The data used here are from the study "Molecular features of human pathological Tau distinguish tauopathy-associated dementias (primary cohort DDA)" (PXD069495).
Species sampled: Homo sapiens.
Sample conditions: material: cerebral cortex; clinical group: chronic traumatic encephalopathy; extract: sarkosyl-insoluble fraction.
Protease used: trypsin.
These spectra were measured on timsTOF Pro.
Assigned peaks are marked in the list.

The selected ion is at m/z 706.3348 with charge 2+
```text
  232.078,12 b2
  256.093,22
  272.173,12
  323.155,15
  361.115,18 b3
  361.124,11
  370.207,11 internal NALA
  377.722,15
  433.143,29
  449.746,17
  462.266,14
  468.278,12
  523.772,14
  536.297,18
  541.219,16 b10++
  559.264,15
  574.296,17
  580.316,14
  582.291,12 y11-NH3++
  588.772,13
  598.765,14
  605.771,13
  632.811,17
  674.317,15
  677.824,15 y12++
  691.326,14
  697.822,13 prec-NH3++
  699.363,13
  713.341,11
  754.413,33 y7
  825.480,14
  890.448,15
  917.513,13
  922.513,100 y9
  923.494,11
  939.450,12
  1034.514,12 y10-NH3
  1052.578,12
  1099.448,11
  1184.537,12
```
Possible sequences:
  GC[Propionamide]EEPATHNALAK, probability 99%
Theoretical neutral mass: 1410.6562 Da
Precursor neutral mass: 1410.655 Da
Specificity: one end was not made by the enzyme